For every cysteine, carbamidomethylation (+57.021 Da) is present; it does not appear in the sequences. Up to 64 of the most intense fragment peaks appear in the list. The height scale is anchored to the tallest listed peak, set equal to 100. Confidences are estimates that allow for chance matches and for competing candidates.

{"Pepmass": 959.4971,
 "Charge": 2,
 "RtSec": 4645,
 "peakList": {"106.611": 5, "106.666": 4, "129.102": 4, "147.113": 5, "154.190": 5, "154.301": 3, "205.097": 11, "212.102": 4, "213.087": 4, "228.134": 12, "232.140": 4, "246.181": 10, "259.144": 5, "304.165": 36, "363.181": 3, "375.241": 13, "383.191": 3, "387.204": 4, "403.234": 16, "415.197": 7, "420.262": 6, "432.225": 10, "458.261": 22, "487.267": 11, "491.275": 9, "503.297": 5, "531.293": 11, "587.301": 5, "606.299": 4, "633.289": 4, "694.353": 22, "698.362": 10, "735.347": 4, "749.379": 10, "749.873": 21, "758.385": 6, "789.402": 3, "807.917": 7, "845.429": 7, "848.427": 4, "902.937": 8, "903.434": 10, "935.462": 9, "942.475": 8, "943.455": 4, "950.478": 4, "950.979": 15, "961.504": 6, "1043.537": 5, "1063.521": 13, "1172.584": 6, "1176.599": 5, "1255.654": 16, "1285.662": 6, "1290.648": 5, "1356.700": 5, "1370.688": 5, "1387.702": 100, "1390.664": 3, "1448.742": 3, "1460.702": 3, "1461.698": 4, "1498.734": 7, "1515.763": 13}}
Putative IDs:
1. FGVVQPNIQSLEDKMGR (confidence 99%)
Modifications: none
Elemental formula: C83H136N24O26S
Calculated monoisotopic mass: 1916.9778 Da
Precursor error: +0.9 ppm
Matched intensity: 61%
Bonds covered: 14 of 16
Order not shown by the fragments: F1-G2, G16-R17
Fragment matches: 205.097 (b2); 212.102 (internal PN); 228.134 (internal VQ); 232.140 (y2); 304.165 (b3); 363.181 (y3); 375.241 (a4); 403.234 (b4); 491.275 (y4); 503.297 (a5); 531.293 (b5); 606.299 (y5); 694.353 (y12^2+); 735.347 (y6); 749.379 (y13-H2O^2+); 749.873 (y13-NH3^2+); 758.385 (y13^2+); 807.917 (y14^2+); 848.427 (y7); 935.462 (y8); 950.979 (p-NH3^2+); 1063.521 (y9); 1176.599 (y10); 1290.648 (y11); 1387.702 (y12); 1498.734 (y13-NH3); 1515.763 (y13)
Likely co-fragmented peptide: LPDGSYLENTQLEPDVK, charge 2, m/z 959.48; its peaks: 147.113 (y1); 246.181 (y2); 383.191 (b4); 458.261 (y4); 587.301 (y5); 633.289 (b6); 1043.537 (y9); 1172.584 (y10); 1285.662 (y11)

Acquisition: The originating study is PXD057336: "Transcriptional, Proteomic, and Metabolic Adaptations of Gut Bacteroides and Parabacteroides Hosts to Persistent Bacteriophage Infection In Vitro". The peptides result from digestion with trypsin. How were the spectra acquired? On Orbitrap Exploris 480, using HCD.